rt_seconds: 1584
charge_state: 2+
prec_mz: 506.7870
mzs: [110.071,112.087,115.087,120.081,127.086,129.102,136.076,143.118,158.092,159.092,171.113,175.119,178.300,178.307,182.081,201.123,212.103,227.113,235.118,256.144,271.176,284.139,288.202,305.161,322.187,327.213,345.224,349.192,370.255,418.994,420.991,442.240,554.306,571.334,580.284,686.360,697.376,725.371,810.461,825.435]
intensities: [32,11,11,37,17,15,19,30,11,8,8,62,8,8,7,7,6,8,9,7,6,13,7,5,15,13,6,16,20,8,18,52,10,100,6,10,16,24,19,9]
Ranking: {"GLRDPWLR": "99%"}
Modifications: none
Molecular formula: C46H73N15O11
Precursor error: -1.9 ppm
Taxon: Scylla paramamosain
Termini: one end was not made by the enzyme
Fragment matches: imm R-NH3 (112.087), a2+ (143.118), y1-NH3+ (158.092), imm W (159.092), b2+ (171.113), y1+ (175.119), internal PW-CO (256.144), y2-NH3+ (271.176), internal PW (284.139), y2+ (288.202), b3+ (327.213), b4+ (442.240), y4-NH3+ (554.306), y4+ (571.334), y5+ (686.360), a6+ (697.376), b6+ (725.371), y6-NH3+ (825.435)

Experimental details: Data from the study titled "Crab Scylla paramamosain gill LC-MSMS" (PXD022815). The sample was obtained from Scylla paramamosain. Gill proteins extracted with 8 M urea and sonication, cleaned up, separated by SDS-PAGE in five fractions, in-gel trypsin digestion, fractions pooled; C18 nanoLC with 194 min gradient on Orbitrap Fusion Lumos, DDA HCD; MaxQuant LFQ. The peptides come from proteins digested with trypsin. Fragmentation by HCD; spectra measured on Orbitrap Fusion Lumos.